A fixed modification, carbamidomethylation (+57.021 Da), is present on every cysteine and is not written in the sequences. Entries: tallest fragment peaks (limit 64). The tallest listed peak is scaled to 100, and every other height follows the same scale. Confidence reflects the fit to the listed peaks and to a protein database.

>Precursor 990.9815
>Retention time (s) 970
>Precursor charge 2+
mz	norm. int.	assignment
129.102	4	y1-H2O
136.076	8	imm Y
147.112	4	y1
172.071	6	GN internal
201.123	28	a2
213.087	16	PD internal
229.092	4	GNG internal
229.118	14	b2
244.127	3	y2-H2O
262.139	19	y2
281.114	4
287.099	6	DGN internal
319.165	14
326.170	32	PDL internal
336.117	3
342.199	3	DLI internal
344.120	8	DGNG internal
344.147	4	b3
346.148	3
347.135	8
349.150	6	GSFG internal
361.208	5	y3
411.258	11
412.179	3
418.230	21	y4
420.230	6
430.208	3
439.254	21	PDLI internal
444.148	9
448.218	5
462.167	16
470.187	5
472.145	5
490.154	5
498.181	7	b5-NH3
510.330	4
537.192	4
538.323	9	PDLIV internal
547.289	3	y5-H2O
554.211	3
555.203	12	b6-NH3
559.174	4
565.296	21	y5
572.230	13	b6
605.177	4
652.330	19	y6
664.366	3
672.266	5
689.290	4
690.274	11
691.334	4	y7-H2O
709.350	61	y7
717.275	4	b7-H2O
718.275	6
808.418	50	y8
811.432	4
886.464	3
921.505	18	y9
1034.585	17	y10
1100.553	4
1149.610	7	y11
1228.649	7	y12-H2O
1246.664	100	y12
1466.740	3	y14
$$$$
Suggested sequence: DLDGNGYPDLIVGSFGVDK
Match confidence: very strong
Competing matches: none found
Monoisotopic mass: 1979.9476 Da | Precursor mass error: +0.4 ppm | Share of listed intensity explained: 78% | Order taken from the database: D1-L2, G4-N5

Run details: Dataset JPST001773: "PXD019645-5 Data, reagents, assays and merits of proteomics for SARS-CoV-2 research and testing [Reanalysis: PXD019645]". Cell lysate digested and fractionated offline (about 48 fractions); fractions analysed by LC-MS/MS on an Orbitrap Fusion Lumos, processed with MaxQuant. Enzyme used for proteolysis: trypsin. Data acquired on Orbitrap Fusion Lumos.